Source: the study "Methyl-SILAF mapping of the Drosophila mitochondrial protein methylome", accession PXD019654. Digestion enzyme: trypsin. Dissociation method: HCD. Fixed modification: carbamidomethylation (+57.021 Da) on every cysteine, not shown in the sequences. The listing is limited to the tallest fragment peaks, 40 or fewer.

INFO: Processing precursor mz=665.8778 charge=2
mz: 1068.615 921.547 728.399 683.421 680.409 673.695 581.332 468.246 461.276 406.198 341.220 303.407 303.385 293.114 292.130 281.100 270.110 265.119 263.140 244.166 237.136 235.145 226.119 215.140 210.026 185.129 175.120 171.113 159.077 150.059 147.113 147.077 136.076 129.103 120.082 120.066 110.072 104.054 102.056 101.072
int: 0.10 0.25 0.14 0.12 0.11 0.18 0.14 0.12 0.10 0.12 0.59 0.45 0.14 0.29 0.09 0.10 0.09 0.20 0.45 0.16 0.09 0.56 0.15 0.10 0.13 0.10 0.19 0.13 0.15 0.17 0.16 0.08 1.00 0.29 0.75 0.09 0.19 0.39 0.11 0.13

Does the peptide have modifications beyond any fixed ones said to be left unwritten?
No, none to report.

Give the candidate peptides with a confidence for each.
YVFPQIEIPPK
Posterior probability: 99%
Could also be: nothing close

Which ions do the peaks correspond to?
101.072 [immonium Q], 102.056 [immonium E], 120.082 [immonium F], 129.103 [y1-18], 136.076 [immonium Y], 147.113 [y1], 226.119 [int PQ], 235.145 [a2], 244.166 [y2], 263.140 [b2], 341.220 [y3], 461.276 [y8^2], 468.246 [int PQIE], 581.332 [int PQIEI], 921.547 [y8], 1068.615 [y9]

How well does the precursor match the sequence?
The m/z should be 665.8739 in theory, so the error is +5.8 ppm.